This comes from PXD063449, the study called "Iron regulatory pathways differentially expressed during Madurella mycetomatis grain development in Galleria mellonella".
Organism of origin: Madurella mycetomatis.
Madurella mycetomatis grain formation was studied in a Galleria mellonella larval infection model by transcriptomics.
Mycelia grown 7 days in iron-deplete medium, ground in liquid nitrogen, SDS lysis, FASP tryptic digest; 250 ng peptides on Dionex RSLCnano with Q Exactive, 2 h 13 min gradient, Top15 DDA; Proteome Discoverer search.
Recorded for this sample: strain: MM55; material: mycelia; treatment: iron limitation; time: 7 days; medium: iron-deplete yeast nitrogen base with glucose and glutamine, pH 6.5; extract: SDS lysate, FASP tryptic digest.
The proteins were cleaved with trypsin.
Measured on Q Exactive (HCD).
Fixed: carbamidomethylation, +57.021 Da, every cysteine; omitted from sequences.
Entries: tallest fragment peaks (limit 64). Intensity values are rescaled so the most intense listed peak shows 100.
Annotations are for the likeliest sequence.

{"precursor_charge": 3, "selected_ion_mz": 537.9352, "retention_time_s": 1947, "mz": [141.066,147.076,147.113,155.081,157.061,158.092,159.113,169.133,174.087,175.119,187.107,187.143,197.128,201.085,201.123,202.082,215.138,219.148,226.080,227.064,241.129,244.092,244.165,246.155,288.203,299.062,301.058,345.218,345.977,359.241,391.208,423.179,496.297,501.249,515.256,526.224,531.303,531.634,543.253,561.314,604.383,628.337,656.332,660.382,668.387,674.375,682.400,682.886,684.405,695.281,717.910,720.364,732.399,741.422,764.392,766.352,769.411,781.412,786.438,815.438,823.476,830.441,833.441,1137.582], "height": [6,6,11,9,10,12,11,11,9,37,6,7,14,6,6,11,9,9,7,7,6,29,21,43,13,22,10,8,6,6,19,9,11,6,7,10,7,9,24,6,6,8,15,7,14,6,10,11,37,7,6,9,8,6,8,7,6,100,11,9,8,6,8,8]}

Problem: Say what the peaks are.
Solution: {"158.092": "y1-NH3", "174.087": "a2", "175.119": "y1", "202.082": "b2", "246.155": "y2", "359.241": "y3", "391.208": "y7 2+", "423.179": "internal PGMH", "496.297": "y4", "764.392": "y7-NH3", "781.412": "y7", "1137.582": "y10"}

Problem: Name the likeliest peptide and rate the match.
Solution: NSSSVDQLPGMHIAR (0.99)

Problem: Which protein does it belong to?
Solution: Uncharacterized protein (MMYC01_201558, A0A175WF61), residues 181 to 195.